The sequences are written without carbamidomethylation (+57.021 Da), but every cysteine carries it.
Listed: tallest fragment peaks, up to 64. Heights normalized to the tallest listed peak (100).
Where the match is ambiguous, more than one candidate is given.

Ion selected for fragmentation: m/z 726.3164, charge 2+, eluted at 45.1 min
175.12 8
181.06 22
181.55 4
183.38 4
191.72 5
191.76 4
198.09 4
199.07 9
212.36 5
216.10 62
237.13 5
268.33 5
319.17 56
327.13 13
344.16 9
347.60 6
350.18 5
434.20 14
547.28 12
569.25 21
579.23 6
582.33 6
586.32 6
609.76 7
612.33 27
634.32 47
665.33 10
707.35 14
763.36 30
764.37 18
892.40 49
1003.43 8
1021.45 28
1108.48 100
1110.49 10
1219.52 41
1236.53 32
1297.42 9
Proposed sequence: SQQSEEESLDGSR - 0.99
Mods: none; Chemical formula: C55H90N18O28; Theoretical neutral mass: 1450.6172 Da; Backbone bonds with an ion: 10 of 12; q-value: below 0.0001; Residues whose order the peaks leave open: S1-Q2, G11-S12
Explained peaks: 175.12 [y1] | 198.09 [b2-H2O] | 199.07 [b2-NH3] | 216.10 [b2] | 319.17 [y3] | 327.13 [b3-NH3] | 344.16 [b3] | 434.20 [y4] | 547.28 [y5] | 609.76 [y11-H2O++] | 634.32 [y6] | 763.36 [y7] | 892.40 [y8] | 1003.43 [y9-H2O] | 1021.45 [y9] | 1108.48 [y10] | 1219.52 [y11-NH3] | 1236.53 [y11]

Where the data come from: Conditions of this sample: organism: Bdellovibrio bacteriovorus; material: cells; extract: whole cell extract; method: Q Exactive, HCD, 120 min gradient. The protein sample was treated with trypsin for digestion. Fragmentation by HCD.